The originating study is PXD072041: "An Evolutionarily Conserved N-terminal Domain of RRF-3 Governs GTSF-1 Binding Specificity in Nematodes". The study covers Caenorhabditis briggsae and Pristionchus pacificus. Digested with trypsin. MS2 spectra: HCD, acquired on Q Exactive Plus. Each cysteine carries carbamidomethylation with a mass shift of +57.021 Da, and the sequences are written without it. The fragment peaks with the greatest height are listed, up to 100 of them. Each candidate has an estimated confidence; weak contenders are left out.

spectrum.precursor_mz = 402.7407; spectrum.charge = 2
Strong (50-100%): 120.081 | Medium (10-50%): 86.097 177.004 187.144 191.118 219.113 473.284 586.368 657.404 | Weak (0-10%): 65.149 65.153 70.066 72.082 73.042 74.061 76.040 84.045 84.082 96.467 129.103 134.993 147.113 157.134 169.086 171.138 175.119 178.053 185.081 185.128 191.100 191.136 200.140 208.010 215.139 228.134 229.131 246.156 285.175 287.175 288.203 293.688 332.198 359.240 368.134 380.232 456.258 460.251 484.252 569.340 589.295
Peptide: FALNIAR
Estimated confidence: very strong
Lower-ranked matches: -
Modified residues: none | Formula: C37H61N11O9 | Bonds covered: 6 of 6 | Neutral mass: 803.467 Da
Identified fragments:
immonium L/I: 86.097
immonium F: 120.081
int AL-CO: 157.134
y1: 175.119
int AL: 185.128
a2: 191.118
int LN-CO: 200.140
b2: 219.113
int LN: 228.134
y2-NH3: 229.131
y2: 246.156
y5-NH3++: 285.175
y5++: 293.688
b3: 332.198
y3: 359.240
y4-NH3: 456.258
y4: 473.284
y5-NH3: 569.340
y5: 586.368
y6: 657.404